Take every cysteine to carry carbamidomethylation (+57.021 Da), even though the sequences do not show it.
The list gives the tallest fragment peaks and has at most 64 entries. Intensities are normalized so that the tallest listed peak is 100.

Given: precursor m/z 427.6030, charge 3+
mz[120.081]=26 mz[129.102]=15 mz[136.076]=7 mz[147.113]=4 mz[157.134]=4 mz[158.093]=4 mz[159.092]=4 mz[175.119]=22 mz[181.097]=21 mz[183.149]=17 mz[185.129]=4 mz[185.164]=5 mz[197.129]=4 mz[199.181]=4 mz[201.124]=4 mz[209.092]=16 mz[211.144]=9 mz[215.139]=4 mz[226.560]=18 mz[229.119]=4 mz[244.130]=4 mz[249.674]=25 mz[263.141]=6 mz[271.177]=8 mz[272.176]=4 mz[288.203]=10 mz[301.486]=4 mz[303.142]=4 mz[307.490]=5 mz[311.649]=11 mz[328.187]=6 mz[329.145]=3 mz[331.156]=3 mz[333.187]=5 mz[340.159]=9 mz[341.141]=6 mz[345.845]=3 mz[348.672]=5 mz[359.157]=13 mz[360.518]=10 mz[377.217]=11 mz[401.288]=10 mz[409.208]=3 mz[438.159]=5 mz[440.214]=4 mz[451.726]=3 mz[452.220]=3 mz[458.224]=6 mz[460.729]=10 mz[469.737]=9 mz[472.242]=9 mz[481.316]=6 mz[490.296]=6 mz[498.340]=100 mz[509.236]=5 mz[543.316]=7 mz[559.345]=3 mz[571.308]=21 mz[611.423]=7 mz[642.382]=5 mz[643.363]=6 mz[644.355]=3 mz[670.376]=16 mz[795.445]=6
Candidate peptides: {"DKDIVVIPILR": "99%"}
Modified residues: none | Molecular formula: C59H105N15O16 | Calculated mass: 1279.7864 Da | Precursor error: +0.6 ppm | Intensity explained: 52% | Bond coverage: 9 of 10 | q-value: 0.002 | Species: Fervidobacterium pennivorans | Cleavage: one end was not made by the enzyme
Fragment matches:
y1-17: 158.093
y1: 175.119
internal-IP-28: 183.149
internal-DI-28: 201.124
internal-IP: 211.144
internal-DI: 229.119
b2: 244.130
y4(2+): 249.674
y2-17: 271.177
y2: 288.203
internal-DIV: 328.187
b3-18: 341.141
b3: 359.157
y3: 401.288
b4: 472.242
y4-17: 481.316
y4: 498.340
a5: 543.316
b5: 571.308
y5: 611.423
a6: 642.382
b6: 670.376

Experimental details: Sample: Fervidobacterium pennivorans DSM 9078. Sample conditions: strain: DSM 9078; genome: CP003260. Proteolysis was carried out with trypsin. Instrument of acquisition: Orbitrap Exploris 480.